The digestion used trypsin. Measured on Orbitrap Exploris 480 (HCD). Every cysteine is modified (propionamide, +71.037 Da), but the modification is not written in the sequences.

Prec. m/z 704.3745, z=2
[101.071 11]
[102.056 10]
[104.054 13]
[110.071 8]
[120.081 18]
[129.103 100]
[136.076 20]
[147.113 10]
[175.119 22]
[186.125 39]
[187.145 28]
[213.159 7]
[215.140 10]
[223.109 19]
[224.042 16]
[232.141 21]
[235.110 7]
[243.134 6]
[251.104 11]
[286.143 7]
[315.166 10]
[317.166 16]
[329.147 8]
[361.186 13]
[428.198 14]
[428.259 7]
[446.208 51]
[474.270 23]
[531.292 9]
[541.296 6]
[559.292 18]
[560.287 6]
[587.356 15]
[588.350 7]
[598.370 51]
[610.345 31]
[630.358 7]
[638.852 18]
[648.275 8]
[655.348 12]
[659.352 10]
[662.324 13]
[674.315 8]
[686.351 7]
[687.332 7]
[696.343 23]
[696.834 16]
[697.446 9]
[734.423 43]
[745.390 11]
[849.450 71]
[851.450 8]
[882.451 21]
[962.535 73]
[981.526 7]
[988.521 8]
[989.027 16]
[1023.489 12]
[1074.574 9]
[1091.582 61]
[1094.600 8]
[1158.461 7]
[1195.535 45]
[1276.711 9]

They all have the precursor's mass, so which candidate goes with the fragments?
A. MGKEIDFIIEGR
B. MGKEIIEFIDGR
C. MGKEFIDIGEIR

Option A. Per candidate, the matched b and y ions number 16 for A, 12 for B and 10 for C.

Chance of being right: 0.99
Fragment annotation:
y1	175.12
y2	232.14
y3	361.19
y4	474.27
y5	587.36
y6	734.42
y7	849.45
y8	962.54
y9	1091.58
y10++	610.35
y11	1276.71
y11++	638.85
b3	317.17
b4	446.21
b5	559.29
b6	674.32
b4-H2O	428.20
b6-NH3++	329.15
int. GK	186.13
int. EI-CO	215.14
int. EI	243.13
int. GKE	315.17
imm(E)	102.06
imm(M)	104.05
imm(F)	120.08